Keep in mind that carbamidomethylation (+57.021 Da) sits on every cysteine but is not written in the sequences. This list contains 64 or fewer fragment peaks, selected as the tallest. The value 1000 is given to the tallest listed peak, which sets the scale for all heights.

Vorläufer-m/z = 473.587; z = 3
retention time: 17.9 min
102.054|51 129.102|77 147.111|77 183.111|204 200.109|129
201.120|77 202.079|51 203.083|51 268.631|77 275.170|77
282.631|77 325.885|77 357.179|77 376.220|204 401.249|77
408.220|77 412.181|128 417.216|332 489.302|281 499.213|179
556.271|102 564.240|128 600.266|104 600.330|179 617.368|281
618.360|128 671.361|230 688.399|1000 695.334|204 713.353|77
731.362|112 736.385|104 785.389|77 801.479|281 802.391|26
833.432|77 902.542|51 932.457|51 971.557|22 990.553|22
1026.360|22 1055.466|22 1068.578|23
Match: EVSNSTLAQLTQK 99%
Mods: none; Elemental formula: C59H103N17O23; Share of listed intensity explained: 63%; Bond coverage: 8 of 12; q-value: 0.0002; Observed mass: 1417.739 Da
Ion assignments: 102.054: a1, 129.102: y1-H2O, 147.111: y1, 201.120: a2, 275.170: y2, 376.220: y3, 401.249: y7²⁺, 412.181: b4-H2O, 489.302: y4, 499.213: b5-H2O, 600.266: b6-H2O, 600.330: y5-NH3, 617.368: y5, 671.361: y6-NH3, 688.399: y6, 713.353: b7-H2O, 731.362: b7, 801.479: y7, 802.391: b8, 902.542: y8, 971.557: y9-H2O

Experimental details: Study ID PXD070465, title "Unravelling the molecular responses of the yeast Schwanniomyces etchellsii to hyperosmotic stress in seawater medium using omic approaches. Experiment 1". Sample conditions: organism: Schwanniomyces etchellsii; strain: CECT 11406; material: yeast cells. The digest was prepared with trypsin. Instrument of acquisition: TripleTOF 6600+.